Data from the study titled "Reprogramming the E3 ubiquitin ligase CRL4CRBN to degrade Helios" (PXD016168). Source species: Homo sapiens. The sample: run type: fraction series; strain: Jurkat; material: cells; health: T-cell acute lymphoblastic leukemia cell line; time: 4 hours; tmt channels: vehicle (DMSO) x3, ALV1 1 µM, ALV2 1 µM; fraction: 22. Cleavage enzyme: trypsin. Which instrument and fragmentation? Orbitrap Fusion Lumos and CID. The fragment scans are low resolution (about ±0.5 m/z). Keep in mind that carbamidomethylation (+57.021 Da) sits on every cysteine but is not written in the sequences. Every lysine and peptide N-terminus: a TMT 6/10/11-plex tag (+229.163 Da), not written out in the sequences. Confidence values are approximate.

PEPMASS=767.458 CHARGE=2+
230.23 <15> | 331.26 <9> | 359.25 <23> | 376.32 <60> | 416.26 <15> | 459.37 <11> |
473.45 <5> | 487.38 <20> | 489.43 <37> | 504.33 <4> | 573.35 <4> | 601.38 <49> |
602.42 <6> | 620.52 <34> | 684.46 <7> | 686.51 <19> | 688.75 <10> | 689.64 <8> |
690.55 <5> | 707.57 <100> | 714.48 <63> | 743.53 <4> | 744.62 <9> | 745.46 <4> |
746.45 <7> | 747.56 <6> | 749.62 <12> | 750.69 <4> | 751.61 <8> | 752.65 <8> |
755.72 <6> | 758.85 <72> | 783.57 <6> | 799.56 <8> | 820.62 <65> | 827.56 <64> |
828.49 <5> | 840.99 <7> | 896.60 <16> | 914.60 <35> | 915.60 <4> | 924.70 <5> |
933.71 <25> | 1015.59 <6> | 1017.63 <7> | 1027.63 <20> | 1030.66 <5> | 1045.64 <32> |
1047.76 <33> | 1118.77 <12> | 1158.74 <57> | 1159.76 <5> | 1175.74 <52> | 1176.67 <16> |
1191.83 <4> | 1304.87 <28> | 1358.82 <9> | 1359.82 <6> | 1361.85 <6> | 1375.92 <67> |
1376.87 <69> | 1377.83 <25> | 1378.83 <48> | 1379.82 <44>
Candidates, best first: {"EGANLLSMLK": "near certain"}
PTMs: only the fixed ones; Calculated mass: 1532.9002 Da; Explained intensity: 68%; Cleavages seen: 9 of 9; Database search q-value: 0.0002; From protein: Pericentrin (PCNT, O95613); Precursor neutral mass: 1532.901 Da; Stretches of unproven order: none
Ion assignments: 376.32 is y1+ | 489.43 is y2+ | 620.52 is y3+ | 707.57 is y4+ | 820.62 is y5+ | 933.71 is y6+ | 1047.76 is y7+ | 1118.77 is y8+ | 1175.74 is y9+ | 359.25 is b1+ | 416.26 is b2+ | 487.38 is b3+ | 601.38 is b4+ | 714.48 is b5+ | 827.56 is b6+ | 914.60 is b7+ | 1045.64 is b8+ | 1158.74 is b9+ | 1030.66 is y7-NH3+ | 896.60 is b7-H2O+ | 1027.63 is b8-H2O+ | 331.26 is a1+ | 459.37 is a3+ | 573.35 is a4+ | 686.51 is a5+ | 799.56 is a6+ | 1017.63 is a8+ | 758.85 is parent-H2O++ | 828.49 is b6+ 13C | 1159.76 is b9+ 13C | 1176.67 is y9+ 13C